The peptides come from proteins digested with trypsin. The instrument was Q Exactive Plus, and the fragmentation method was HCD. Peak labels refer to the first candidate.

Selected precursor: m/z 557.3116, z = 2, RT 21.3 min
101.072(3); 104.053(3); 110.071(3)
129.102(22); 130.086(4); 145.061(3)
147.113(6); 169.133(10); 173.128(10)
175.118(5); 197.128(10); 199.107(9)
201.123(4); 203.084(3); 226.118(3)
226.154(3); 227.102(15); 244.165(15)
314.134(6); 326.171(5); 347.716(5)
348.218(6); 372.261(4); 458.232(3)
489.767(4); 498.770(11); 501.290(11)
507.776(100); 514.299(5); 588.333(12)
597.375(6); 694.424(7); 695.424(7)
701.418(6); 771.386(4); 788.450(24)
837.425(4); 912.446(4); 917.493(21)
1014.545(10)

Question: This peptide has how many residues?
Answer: The peptide is 10 residues long.

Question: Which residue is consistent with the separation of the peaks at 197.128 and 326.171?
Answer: The match is glutamate (E): gap 129.043, residue mass 129.043.

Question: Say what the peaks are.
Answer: 147.113 = y1, 244.165 = y2, 372.261 = y3, 588.333 = y5, 701.418 = y6, 788.450 = y7, 917.493 = y8, 1014.545 = y9, 507.776 = y9^2, 197.128 = b2, 326.171 = b3, 129.102 = y1-H2O, 130.086 = y1-NH3, 226.154 = y2-H2O, 498.770 = y9-H2O^2, 169.133 = a2, 173.128 = internal SI-CO, 199.107 = internal PE-CO, 201.123 = internal SI, 227.102 = internal PE, 314.134 = internal PES

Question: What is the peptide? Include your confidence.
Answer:
#1 VPESISEKPK (confidence 99%)

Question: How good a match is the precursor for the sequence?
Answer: The error is +0.8 ppm, given a calculated m/z of 557.3111.